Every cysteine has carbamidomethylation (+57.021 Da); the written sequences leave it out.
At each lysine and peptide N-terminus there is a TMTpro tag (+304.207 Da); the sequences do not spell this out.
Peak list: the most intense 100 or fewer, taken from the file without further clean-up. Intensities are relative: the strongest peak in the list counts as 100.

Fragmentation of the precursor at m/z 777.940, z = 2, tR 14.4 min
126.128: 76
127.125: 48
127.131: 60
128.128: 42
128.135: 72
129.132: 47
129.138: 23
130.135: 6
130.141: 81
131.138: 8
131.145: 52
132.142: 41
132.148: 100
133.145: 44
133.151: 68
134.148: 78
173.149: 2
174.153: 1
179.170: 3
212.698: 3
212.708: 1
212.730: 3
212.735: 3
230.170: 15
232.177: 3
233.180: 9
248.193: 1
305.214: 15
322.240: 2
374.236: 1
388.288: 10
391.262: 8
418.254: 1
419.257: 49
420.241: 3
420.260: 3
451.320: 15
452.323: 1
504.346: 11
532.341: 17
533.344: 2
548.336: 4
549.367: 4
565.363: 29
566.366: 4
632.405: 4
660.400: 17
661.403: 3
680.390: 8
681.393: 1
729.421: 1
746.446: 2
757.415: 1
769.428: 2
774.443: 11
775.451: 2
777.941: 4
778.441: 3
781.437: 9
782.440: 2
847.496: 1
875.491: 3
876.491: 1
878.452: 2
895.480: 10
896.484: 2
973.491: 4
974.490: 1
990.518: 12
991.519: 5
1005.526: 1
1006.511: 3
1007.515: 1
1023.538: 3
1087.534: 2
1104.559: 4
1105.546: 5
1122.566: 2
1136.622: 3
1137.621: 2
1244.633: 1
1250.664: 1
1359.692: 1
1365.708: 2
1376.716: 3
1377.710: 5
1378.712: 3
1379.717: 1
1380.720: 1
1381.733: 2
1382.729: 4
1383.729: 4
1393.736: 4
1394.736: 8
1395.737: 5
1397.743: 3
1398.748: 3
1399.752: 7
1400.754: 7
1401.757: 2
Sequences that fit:
1) NLQNTDNK, confident, 99%
Modifications: only the fixed ones | Molecular formula: C53[13C]14H113N15[15N]4O22 | Monoisotopic mass: 1553.8659 Da | Backbone bonds with an ion: 7 of 7 | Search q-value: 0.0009 | Residues the ladder does not order: none
Peak labels: reporter ion 126.128, reporter ion 127.125, reporter ion 127.131, reporter ion 128.128, reporter ion 128.135, reporter ion 129.132, reporter ion 129.138, reporter ion 130.135, reporter ion 130.141, reporter ion 131.138, reporter ion 131.145, reporter ion 132.142, reporter ion 132.148, reporter ion 133.145, reporter ion 133.151, reporter ion 134.148, tag ion 305.214, a1 391.262, b1 419.257, b1 isotope 420.260, y1 451.320, y1 isotope 452.323, a2 504.346, b2 532.341, b2 isotope 533.344, y2-NH3 548.336, y2 565.363, y2 isotope 566.366, a3 632.405, b3 660.400, b3 isotope 661.403, y3 680.390, y3 isotope 681.393, a4 746.446, b4-NH3 757.415, precursor-NH3++ 769.428, b4 774.443, b4 isotope 775.451, precursor++ 777.941, precursor++ isotope 778.441, y4 781.437, y4 isotope 782.440, a5 847.496, b5 875.491, b5 isotope 876.491, y5-NH3 878.452, y5 895.480, y5 isotope 896.484, b6-NH3 973.491, b6-NH3 isotope 974.490, b6 990.518, b6 isotope 991.519, y6-H2O 1005.526, y6-NH3 1006.511, y6-NH3 isotope 1007.515, y6 1023.538, b7-NH3 1087.534, b7 1104.559, y7 1136.622, y7 isotope 1137.621

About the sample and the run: Organism: Rattus norvegicus. Experimental condition: material: whole brain. The peptides come from proteins digested with trypsin. Fragment spectra were generated by HCD and measured on Orbitrap Fusion.